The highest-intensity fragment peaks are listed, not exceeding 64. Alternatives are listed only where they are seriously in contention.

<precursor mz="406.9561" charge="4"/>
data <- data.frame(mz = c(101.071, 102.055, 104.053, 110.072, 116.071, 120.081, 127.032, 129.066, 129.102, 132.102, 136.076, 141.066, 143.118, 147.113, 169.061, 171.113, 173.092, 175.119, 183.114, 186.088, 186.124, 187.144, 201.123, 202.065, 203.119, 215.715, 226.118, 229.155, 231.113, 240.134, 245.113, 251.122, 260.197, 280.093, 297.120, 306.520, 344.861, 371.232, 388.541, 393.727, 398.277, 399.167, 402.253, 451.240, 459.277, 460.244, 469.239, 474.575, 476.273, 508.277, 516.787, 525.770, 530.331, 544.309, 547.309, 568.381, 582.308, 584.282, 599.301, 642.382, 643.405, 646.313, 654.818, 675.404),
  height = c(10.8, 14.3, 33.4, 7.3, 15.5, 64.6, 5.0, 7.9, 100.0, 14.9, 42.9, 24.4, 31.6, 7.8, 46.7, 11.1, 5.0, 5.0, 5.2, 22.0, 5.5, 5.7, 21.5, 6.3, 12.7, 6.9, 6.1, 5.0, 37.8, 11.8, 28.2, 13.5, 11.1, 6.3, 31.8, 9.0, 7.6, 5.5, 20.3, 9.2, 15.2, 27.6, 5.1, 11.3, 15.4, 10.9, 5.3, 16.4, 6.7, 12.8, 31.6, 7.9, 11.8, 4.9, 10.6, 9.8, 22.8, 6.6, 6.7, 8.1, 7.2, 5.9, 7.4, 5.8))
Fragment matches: 101.07 -> Q immonium | 102.06 -> a(1) | 104.05 -> M immonium | 120.08 -> F immonium | 132.10 -> y(1) | 169.06 -> b(2)-H2O | 260.20 -> y(2) | 297.12 -> b(3)-H2O | 306.52 -> y(8)+++ | 344.86 -> y(9)+++ | 371.23 -> y(3)-H2O | 388.54 -> y(10)+++ | 402.25 -> y(7)++ | 459.28 -> y(8)++ | 476.27 -> y(4) | 508.28 -> y(9)-NH3++ | 516.79 -> y(9)++ | 547.31 -> y(5) | 582.31 -> y(10)++ | 675.40 -> y(6)
Rank 1: EGQFMDNKKASEKL - very high
Mods: none
Theoretical neutral mass: 1623.7927 Da
Matched intensity: 38%
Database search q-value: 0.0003
Measured neutral mass: 1623.795 Da
Order not fixed by the main ion series: E1-F4, S11-E12

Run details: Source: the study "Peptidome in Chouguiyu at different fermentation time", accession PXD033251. The specimen is from Siniperca chuatsi. Recorded for this sample: material: fermented fish (Chouguiyu); treatment: spontaneous fermentation; time: 8 days fermentation; extract: peptide extract (0.01 M HCl, ethanol deproteinised). Protease treatment was omitted before the peptides were measured. How were the spectra acquired? On Q Exactive HF, using HCD.